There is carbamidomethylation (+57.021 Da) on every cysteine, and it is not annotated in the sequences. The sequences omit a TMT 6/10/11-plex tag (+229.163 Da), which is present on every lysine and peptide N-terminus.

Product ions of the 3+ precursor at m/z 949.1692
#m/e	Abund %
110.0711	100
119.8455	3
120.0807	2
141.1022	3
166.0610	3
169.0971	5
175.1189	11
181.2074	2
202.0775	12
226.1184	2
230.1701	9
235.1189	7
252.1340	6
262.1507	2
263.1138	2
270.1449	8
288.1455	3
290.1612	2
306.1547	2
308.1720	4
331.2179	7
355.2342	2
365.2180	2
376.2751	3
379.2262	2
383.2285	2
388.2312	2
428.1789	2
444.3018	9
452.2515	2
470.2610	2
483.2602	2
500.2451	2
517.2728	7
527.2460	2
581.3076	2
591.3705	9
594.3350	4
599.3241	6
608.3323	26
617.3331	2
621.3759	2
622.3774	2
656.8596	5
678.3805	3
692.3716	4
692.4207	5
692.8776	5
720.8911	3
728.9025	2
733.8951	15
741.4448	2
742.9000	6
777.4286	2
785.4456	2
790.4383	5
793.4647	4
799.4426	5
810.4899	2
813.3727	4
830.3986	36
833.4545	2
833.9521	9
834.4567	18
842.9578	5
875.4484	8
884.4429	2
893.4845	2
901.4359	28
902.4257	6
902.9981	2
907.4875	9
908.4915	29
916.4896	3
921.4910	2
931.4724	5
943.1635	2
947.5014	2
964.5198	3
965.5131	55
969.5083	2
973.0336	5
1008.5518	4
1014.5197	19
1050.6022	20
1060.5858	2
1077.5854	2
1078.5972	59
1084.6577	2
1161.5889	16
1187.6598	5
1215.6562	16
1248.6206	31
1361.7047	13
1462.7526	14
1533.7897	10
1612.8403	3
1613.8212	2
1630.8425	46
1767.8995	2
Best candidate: TIFTTDGIHPATLSFLAPSENVER
Confidence: 99%
Runners-up: nothing close
PTMs: only the fixed ones
Elemental formula: C125[13C]4H202N31[15N]O40
Theoretical neutral mass: 2844.4861 Da
Mass error: -0.1 ppm
Matched intensity: 88%
Fragment matches: 110.0711 = immonium H, 120.0807 = immonium F, 141.1022 = internal-PA-CO, 169.0971 = internal-PA, 175.1189 = y1, 230.1701 = tag ion, 235.1189 = internal-HP, 252.1340 = internal-PAT-H2O, 270.1449 = internal-PAT, 306.1547 = internal-HPA, 308.1720 = internal-GIH, 331.2179 = b1, 383.2285 = internal-PATL, 428.1789 = internal-PSEN, 444.3018 = b2, 470.2610 = internal-PATLS, 500.2451 = y4-NH3, 517.2728 = y4, 527.2460 = internal-PSENV, 591.3705 = b3, 599.3241 = b9-H2O²⁺, 608.3323 = b9²⁺, 617.3331 = internal-PATLSF, 656.8596 = b10²⁺, 692.3716 = b11²⁺, 692.4207 = b4, 692.8776 = b11²⁺ iso1, 733.8951 = b12-H2O²⁺, 742.9000 = b12²⁺, 790.4383 = b13-H2O²⁺, 793.4647 = b5, 799.4426 = b13²⁺, 813.3727 = y7-NH3, 830.3986 = y7, 833.9521 = b14-H2O²⁺, 834.4567 = b14-H2O²⁺ iso1, 842.9578 = b14²⁺, 875.4484 = y16-H2O²⁺, 901.4359 = y8, 907.4875 = b15-H2O²⁺, 908.4915 = b6, 916.4896 = b15²⁺, 943.1635 = prec-H2O³⁺, 947.5014 = b7-H2O, 965.5131 = b7, 969.5083 = y18²⁺, 973.0336 = b16²⁺, 1008.5518 = b17²⁺, 1014.5197 = y9, 1050.6022 = a8, 1060.5858 = b8-H2O, 1078.5972 = b8, 1161.5889 = y10, 1187.6598 = a9, 1215.6562 = b9, 1248.6206 = y11, 1361.7047 = y12, 1462.7526 = y13, 1533.7897 = y14, 1612.8403 = y15-H2O, 1613.8212 = y15-NH3, 1630.8425 = y15, 1767.8995 = y16

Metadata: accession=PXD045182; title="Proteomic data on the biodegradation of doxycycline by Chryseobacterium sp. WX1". The biological source of the sample is Chryseobacterium sp. P567. Sample conditions: strain: WX1; material: cells; time: 24 h; medium: doxycycline degradation medium. Proteolysis was carried out with trypsin. Instrument: Orbitrap Exploris 480 (fragmentation by HCD).